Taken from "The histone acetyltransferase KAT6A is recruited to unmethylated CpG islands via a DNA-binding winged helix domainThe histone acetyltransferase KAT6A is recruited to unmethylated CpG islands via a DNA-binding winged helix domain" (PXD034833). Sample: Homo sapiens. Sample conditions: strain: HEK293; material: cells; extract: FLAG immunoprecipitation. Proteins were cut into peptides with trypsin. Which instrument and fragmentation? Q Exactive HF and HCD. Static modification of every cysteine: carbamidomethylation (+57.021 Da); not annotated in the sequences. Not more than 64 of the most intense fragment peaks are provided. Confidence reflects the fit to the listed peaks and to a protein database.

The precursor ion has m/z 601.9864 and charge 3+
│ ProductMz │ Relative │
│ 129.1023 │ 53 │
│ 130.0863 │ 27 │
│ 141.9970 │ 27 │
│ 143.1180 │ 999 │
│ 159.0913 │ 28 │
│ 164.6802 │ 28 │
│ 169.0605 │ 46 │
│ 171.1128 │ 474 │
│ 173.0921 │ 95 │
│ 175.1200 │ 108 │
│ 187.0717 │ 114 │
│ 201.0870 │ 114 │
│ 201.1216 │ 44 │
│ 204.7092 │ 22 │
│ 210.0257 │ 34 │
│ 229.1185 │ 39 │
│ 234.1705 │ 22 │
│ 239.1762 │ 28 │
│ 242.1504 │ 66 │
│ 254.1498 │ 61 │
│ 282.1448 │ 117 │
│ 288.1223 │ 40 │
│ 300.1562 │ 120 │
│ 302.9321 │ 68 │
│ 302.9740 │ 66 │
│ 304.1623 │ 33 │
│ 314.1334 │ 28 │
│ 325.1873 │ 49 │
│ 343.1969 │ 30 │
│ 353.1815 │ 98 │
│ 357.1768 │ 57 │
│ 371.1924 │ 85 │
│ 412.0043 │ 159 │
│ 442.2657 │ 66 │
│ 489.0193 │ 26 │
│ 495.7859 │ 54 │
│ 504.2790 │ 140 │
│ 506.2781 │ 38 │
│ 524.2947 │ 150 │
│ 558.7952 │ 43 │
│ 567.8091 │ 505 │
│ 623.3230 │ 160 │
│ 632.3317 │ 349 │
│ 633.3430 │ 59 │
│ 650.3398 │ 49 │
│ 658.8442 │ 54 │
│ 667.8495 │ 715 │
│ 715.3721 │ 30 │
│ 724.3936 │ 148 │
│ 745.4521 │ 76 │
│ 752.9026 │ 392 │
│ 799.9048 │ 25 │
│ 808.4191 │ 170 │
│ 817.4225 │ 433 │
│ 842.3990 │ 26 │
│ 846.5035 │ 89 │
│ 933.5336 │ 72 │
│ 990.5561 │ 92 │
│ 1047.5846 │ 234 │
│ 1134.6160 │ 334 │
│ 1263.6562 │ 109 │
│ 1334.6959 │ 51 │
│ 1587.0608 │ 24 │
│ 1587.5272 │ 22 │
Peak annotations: a2 (143.1180); int EG-H2O (169.0605); b2 (171.1128); int AE-CO (173.0921); y1 (175.1200); int EG (187.0717); int AE (201.0870); int SI (201.1216); int VE (229.1185); int GLA (242.1504); b3-H2O (282.1448); b3 (300.1562); y2 (304.1623); b4 (357.1768); int EGLA (371.1924); y9++ (495.7859); y4 (504.2790); y10++ (524.2947); y11++ (567.8091); y12-H2O++ (623.3230); y12++ (632.3317); y13-H2O++ (658.8442); y13++ (667.8495); y14++ (724.3936); y6 (745.4521); y15++ (752.9026); y16-H2O++ (808.4191); y16++ (817.4225); y7 (846.5035); y8 (933.5336); y9 (990.5561); y10 (1047.5846); y11 (1134.6160); y12 (1263.6562); y13 (1334.6959)
Likeliest peptide: AVEGLAESGGSTLKSIER
ID confidence: 0.99
PTMs: none
Chemical formula: C75H130N22O29
Error: -0.0 ppm
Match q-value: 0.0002
From protein: Histone acetyltransferase KAT6A (KAT6A, Q92794)
Taxon: Homo sapiens
Neutral mass: 1802.937 Da
Residues whose order the peaks leave open: A1-V2, L13-K14, S15-I16